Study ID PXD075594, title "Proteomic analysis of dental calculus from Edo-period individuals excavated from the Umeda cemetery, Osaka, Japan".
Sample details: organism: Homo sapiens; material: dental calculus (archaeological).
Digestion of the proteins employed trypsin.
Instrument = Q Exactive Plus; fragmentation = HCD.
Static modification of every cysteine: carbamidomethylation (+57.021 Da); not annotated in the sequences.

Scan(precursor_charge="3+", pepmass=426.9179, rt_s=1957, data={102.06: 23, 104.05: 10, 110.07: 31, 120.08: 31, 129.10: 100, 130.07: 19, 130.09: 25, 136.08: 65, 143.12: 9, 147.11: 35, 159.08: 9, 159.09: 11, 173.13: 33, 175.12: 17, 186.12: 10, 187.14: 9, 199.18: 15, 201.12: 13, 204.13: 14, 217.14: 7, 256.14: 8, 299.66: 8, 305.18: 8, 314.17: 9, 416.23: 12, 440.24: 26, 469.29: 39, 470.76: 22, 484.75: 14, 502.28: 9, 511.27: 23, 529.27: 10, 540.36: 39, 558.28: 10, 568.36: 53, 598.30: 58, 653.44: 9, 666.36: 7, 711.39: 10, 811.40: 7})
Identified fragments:
175.12  y1
440.24  y4
511.27  y5
256.14  y5++
598.30  y6
299.66  y6++
711.39  y7
469.29  b5
568.36  b6
540.36  a6
110.07  Imm-H
Leading candidate: RLAAGVLSAGHAR
How sure: 99%
Modified residues: none
Molecular formula: C54H95N21O15
Calculated mass: 1277.7317 Da
Mass error: +0.2 ppm
Share of listed intensity explained: 36%
Backbone bonds with an ion: 6 of 12
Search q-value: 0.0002
Neutral mass: 1277.732 Da
Residues whose order the peaks leave open: R1-G5, G10-A12